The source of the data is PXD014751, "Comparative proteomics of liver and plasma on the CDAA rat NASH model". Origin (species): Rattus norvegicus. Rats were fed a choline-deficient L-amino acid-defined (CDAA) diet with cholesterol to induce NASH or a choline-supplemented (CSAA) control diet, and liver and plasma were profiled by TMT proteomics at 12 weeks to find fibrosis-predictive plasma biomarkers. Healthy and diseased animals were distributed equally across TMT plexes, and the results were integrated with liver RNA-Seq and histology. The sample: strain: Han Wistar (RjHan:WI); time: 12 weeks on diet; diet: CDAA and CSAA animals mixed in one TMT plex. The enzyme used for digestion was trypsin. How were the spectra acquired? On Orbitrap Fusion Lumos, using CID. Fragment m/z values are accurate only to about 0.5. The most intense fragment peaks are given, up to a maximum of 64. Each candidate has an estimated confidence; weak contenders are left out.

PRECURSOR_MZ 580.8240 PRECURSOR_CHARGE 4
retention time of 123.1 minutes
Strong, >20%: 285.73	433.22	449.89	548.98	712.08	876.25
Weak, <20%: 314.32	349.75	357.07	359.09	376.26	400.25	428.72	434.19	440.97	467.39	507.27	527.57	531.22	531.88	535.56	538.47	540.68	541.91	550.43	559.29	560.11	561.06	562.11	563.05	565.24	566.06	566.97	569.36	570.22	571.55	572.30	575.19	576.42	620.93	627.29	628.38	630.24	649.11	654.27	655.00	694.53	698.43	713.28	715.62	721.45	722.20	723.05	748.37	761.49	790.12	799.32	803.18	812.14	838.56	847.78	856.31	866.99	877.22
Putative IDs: {"(tmt)-GRVVYEAGVFDVTAGHGK(tmt)": "confident"}
Chemical formula: C99[13C]8H168N26[15N]2O29
Precursor error: -3.1 ppm
Share of listed intensity explained: 53%
Backbone bonds with an ion: 9 of 17
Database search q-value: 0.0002
Species: Rattus norvegicus
Observed mass: 2319.267 Da
Marked peaks: 285.73 [y3 2+], 314.32 [y4 2+], 376.26 [y1], 433.22 [y2], 434.19 [y2 isotope], 449.89 [y7 2+], 531.22 [b8 2+], 570.22 [y3], 627.29 [y4], 628.38 [y4 isotope], 630.24 [y10 2+ or b16 3+], 654.27 [b10 2+], 698.43 [y5], 712.08 [b11 2+], 761.49 [b12 2+], 799.32 [y6], 812.14 [b13 2+], 847.78 [b14 2+], 876.25 [b15 2+]